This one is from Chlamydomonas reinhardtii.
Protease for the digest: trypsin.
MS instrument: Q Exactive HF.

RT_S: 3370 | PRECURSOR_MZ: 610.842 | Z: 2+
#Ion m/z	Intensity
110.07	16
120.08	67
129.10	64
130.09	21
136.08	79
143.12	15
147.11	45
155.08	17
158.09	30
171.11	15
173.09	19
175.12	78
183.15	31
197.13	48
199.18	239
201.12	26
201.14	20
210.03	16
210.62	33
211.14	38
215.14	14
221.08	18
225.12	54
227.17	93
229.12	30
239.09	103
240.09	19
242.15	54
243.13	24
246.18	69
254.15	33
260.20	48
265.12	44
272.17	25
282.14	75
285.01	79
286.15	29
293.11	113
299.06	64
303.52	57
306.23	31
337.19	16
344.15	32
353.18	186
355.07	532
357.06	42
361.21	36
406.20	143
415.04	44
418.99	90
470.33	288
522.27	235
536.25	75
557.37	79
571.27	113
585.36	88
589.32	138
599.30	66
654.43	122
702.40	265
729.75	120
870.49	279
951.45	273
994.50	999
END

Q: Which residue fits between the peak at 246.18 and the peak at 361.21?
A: Delta = 115.03; match: aspartate (D) (residue mass 115.03).

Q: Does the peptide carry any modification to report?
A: The answer is no.

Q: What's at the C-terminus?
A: Lysine, i.e. K.

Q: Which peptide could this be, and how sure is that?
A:
  IIYELIDDVK	very strong

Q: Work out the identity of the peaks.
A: 129.10 -> y1-H2O | 130.09 -> y1-NH3 | 136.08 -> Imm-Y | 147.11 -> y1 | 199.18 -> a2 | 227.17 -> b2 | 246.18 -> y2 | 344.15 -> IDD internal | 361.21 -> y3 | 406.20 -> IYE internal | 589.32 -> y5 | 702.40 -> y6 | 994.50 -> y8

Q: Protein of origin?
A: Translation initiation factor IF-2, chloroplastic (CHLRE_07g341850v5, A0A2K3DKN2), residues 829 to 838.